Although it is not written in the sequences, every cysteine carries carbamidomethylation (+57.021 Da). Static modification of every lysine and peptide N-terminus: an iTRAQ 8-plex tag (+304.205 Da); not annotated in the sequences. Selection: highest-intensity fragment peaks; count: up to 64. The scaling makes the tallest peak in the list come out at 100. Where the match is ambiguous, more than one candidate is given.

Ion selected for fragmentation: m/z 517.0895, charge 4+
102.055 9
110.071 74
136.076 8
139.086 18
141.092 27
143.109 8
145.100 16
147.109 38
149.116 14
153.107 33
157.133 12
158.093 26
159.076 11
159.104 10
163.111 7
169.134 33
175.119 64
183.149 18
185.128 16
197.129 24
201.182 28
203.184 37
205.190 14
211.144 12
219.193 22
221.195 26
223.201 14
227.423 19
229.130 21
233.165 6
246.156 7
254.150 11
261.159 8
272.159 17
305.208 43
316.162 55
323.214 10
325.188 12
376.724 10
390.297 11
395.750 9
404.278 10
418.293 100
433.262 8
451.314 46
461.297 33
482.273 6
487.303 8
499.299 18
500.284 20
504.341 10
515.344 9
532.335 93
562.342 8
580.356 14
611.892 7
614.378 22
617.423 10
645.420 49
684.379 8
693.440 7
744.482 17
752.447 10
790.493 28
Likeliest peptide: LNLVVKPLEK
Estimated probability: 99%
Lower-ranked matches: none close
Formula: C75[13C]21H169N22[15N]3O23
Theoretical neutral mass: 2064.3439 Da
Error: -7.2 ppm
Matched intensity: 33%
Backbone bonds with an ion: 9 of 9
Protein match: Ubiquitin-like protein 4A (UBL4A, A0A452FW51)
Position in protein: 67-76
Observed mass: 2064.329 Da
Ion assignments:
ion	m/z
b1	418.29
b2	532.34
b3	645.42
y1	451.31
tag ion	305.21
y4	790.49
b4	744.48
y2	580.36
a1	390.30
a2	504.34
a3	617.42
y4²⁺	395.75
E immonium	102.06
y2-H2O	562.34
y3	693.44
y5²⁺	611.89

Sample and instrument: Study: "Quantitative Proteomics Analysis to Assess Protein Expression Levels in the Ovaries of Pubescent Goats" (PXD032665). The analysed material came from Capra hircus. Sample details: strain: Anhui white goat; material: ovary; itraq mix: prepubertal and pubertal ovaries. The protease used was trypsin. Instrument = Q Exactive HF.